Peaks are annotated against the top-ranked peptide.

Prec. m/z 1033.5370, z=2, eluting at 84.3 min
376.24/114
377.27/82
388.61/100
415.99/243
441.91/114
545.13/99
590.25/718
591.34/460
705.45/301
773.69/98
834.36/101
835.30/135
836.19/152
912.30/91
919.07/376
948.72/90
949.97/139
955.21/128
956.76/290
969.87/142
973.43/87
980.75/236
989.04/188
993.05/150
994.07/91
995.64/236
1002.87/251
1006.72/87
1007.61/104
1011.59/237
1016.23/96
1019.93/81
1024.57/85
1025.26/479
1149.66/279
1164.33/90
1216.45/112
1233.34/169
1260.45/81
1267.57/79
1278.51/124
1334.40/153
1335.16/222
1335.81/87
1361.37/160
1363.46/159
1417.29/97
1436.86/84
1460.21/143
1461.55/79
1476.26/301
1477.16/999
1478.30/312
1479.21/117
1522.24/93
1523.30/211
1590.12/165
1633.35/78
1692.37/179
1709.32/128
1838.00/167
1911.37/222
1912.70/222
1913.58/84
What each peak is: {"376.24": "y1", "590.25": "y3", "705.45": "y4", "834.36": "y5", "1334.40": "y10", "415.99": "b2", "1024.57": "precursor-18(2+)"}
Proposed sequence: (tmt)-GEQSTGENSLEDLTK(tmt)
ID confidence: 98%
Mods: a TMT 6/10/11-plex tag on the N-terminus and a TMT 6/10/11-plex tag on K15
Molecular formula: C80[13C]8H146N20[15N]2O34
Monoisotopic mass: 2065.0581 Da
Error: +0.7 ppm
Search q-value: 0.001
Species: Mus musculus
Order not fixed by the main ion series: G1-E2, Q3-T5, G6-L10, L13-T14

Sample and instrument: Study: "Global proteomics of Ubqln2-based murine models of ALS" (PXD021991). Species in the dataset: Homo sapiens and Mus musculus. Conditions of this sample: material: hippocampus; tmt channels: Ubqln2 knockout and wild type littermates mixed; method: TMT10-plex SPS-MS3, Orbitrap Fusion; fraction: 6. enzyme=trypsin. Ions fragmented via CID. MS2 resolution: low (0.5 m/z tolerance).